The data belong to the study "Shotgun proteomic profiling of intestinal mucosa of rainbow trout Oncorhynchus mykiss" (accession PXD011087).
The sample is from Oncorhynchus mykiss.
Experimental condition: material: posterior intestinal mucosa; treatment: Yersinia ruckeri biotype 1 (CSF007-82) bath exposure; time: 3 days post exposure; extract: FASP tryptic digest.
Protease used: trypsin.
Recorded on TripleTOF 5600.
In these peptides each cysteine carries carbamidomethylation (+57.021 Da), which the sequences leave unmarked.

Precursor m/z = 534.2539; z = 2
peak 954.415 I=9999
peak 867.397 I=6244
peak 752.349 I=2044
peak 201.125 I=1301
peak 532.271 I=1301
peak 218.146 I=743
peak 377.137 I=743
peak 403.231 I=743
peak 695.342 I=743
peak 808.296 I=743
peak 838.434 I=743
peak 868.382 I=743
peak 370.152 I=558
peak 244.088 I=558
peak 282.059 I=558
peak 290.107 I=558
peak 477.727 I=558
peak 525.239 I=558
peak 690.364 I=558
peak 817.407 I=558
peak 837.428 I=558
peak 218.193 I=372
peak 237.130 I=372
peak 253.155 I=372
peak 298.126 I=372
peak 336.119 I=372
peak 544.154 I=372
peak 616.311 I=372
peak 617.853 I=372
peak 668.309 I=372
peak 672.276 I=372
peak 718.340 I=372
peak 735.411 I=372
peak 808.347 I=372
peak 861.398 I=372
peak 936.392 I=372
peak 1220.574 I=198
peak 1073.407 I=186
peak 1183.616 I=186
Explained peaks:
218.146,y2 +AK
532.271,y5 +DQA
695.342,y6 +Y
752.349,y7 +G
867.397,y8 +D
954.415,y9 +S
201.125,b2 +IS
936.392,y9-18
525.239,prec-18^2
336.119,internal DGY
Rank 1: ISDGYDQAAK 99%
Chemical formula: C45H70N12O18
Precursor mass error: +0.1 ppm
Intensity explained: 64%
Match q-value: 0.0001
Neutral mass: 1066.493 Da
Stretches of unproven order: D6-A8, A9-K10